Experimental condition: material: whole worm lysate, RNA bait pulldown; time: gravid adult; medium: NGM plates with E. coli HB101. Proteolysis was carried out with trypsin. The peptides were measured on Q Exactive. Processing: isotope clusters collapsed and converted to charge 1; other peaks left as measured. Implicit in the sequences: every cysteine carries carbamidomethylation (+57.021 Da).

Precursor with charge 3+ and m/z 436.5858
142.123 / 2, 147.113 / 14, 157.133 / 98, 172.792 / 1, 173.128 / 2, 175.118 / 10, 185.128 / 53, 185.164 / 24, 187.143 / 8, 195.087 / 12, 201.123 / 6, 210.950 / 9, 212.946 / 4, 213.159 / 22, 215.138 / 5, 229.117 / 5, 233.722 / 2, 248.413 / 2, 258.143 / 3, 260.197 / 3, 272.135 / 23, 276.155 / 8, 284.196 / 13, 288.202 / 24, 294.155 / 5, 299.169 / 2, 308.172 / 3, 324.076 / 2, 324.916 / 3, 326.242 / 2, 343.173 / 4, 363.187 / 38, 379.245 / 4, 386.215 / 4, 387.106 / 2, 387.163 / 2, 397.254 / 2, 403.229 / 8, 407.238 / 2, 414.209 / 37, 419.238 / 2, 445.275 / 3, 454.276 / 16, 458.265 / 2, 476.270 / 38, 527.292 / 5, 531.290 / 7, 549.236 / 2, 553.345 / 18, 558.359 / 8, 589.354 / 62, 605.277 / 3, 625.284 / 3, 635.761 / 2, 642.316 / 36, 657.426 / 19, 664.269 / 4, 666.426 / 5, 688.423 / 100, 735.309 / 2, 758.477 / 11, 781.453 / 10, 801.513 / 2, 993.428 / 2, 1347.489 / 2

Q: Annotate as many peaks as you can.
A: 147.113: y1+, 260.197: y2+, 397.254: y3+, 454.276: y4+, 553.345: y5+, 666.426: y6+, 781.453: y7+, 272.135: b2+, 343.173: b3+, 414.209: b4+, 527.292: b5+, 642.316: b6+, 379.245: y3-H2O+, 386.215: a4+, 294.155: internal VGH, 308.172: internal GHL, 407.238: internal LVGH

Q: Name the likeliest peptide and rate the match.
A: RN[+0.9840]AAIDLVGHLK
Match confidence: 99%